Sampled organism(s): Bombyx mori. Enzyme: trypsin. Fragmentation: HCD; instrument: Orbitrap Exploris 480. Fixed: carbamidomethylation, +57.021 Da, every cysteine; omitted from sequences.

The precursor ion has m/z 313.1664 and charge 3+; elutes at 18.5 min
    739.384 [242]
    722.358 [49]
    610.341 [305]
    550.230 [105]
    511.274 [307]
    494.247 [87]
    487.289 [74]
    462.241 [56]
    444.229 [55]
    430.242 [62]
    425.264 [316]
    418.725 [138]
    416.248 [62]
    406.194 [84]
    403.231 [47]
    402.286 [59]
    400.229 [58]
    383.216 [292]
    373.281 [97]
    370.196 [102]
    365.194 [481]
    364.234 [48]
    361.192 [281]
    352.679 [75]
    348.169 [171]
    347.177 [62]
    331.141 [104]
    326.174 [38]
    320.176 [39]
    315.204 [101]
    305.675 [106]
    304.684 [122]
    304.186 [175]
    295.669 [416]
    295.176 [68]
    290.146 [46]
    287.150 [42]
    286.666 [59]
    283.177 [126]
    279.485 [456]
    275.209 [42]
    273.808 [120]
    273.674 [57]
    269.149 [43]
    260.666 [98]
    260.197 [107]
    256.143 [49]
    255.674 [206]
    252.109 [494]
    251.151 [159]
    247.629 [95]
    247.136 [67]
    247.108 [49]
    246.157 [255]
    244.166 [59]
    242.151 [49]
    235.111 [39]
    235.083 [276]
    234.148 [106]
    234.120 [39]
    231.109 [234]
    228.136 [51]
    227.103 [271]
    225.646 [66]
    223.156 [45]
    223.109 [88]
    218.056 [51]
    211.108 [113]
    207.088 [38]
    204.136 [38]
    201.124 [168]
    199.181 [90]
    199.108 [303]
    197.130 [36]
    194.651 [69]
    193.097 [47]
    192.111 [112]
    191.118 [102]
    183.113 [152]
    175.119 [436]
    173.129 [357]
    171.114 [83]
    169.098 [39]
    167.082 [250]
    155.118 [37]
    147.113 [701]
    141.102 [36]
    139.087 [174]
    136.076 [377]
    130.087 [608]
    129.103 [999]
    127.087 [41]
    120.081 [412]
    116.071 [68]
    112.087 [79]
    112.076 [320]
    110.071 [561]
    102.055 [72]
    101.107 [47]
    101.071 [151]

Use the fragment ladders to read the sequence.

The precursor ion (m/z 313.1664, charge 3+) has a neutral mass of 936.477 Da.

y ladder from the C-terminus, baseline water + proton = 19.018:
y1 175.119: +156.101 = R
y2 246.157: +71.038 = A
y3 383.216: +137.059 = H
y4 511.274: +128.058 = Q
y5 610.341: +99.067 = V
y6 739.384: +129.043 = E
Whole peptide (MH+) minus the last y ion: 198.10 = tentatively P + T, order unknown

The steps fix <gap 198.10>EVQHAR, where a mass stands for residues that they leave open.

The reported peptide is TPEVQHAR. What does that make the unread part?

198.10: TP, 198.100 by calculation
The peptide's calculated mass is 936.478 Da.

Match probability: 0.99
Annotated peaks: y1 at 175.119, y2 at 246.157, y3 at 383.216, y3²⁺ at 192.111, y4 at 511.274, y4²⁺ at 256.143, y5 at 610.341, y5²⁺ at 305.675, y6 at 739.384, y6²⁺ at 370.196, y7²⁺ at 418.725, y7³⁺ at 279.485, b2 at 199.108, y4-NH3 at 494.247, y4-NH3²⁺ at 247.629, y6-NH3 at 722.358, y6-H2O²⁺ at 361.192, a2 at 171.114, int PEV at 326.174, int VQH at 365.194, immonium Q at 101.071, immonium E at 102.055, immonium H at 110.071, immonium R-NH3 at 112.087